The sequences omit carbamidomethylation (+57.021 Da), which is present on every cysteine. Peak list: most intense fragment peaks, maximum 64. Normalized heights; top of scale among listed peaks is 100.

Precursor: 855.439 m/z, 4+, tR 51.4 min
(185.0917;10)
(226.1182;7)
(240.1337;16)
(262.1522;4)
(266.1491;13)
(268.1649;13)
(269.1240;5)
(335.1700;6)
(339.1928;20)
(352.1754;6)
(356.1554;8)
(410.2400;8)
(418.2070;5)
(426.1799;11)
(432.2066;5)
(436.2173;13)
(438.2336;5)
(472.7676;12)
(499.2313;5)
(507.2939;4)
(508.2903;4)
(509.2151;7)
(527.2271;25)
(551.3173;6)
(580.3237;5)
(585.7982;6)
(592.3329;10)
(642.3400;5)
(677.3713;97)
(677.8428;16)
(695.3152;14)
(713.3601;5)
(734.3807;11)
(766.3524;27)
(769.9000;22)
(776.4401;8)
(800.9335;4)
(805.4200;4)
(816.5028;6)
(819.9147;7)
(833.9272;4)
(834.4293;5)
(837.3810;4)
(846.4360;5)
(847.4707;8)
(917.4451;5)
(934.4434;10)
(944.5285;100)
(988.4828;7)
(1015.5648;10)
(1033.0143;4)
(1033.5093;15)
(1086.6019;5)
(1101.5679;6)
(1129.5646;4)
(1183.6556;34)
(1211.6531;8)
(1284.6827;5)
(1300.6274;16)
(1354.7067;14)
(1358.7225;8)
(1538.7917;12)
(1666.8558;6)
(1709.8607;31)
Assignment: [Carbamyl]-GAPSPGVLGPHASEPQLAPPACTPAAPAVPGPPGPR (0.90)
PTMs: carbamylation on the N-terminus; Calculated mass: 3417.7252 Da; Share of listed intensity explained: 64%; Protein's organism: Homo sapiens
Peaks accounted for:
(185.0917;10) (internal PS)
(226.1182;7) (internal PQ)
(240.1337;16) (internal PAA)
(262.1522;4) (y5 2+)
(266.1491;13) (internal APP)
(268.1649;13) (internal LGP)
(269.1240;5) (b3)
(335.1700;6) (unknown)
(339.1928;20) (y7 2+)
(352.1754;6) (unknown)
(356.1554;8) (b4)
(410.2400;8) (internal PQLA)
(418.2070;5) (unknown)
(426.1799;11) (internal PPAC)
(432.2066;5) (unknown)
(436.2173;13) (unknown)
(438.2336;5) (internal PSPGV)
(472.7676;12) (y10 2+)
(499.2313;5) (unknown)
(507.2939;4) (internal PQLAP)
(508.2903;4) (y11 2+)
(509.2151;7) (unknown)
(527.2271;25) (internal PPACT)
(551.3173;6) (internal PSPGVL)
(580.3237;5) (y6)
(585.7982;6) (unknown)
(592.3329;10) (y13 2+)
(642.3400;5) (unknown)
(677.3713;97) (y7)
(677.8428;16) (unknown)
(695.3152;14) (unknown)
(713.3601;5) (unknown)
(734.3807;11) (unknown)
(766.3524;27) (unknown)
(769.9000;22) (unknown)
(776.4401;8) (y8)
(800.9335;4) (unknown)
(805.4200;4) (unknown)
(816.5028;6) (unknown)
(819.9147;7) (b17 2+)
(833.9272;4) (unknown)
(834.4293;5) (unknown)
(837.3810;4) (unknown)
(846.4360;5) (unknown)
(847.4707;8) (y9)
(917.4451;5) (unknown)
(934.4434;10) (unknown)
(944.5285;100) (y10)
(988.4828;7) (unknown)
(1015.5648;10) (y11)
(1033.0143;4) (unknown)
(1033.5093;15) (unknown)
(1086.6019;5) (y12)
(1101.5679;6) (unknown)
(1129.5646;4) (unknown)
(1183.6556;34) (y13)
(1211.6531;8) (unknown)
(1284.6827;5) (unknown)
(1300.6274;16) (b14)
(1354.7067;14) (unknown)
(1358.7225;8) (unknown)
(1538.7917;12) (unknown)
(1666.8558;6) (unknown)
(1709.8607;31) (b18)

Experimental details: Sample species: Homo sapiens. Recorded for this sample: strain: BT-474; material: cultured breast cancer cells; extract: full proteome, hydrophilic strong anion exchange fractionation; fraction: 3. Protein digestion was performed with trypsin. Peptides were fragmented with HCD.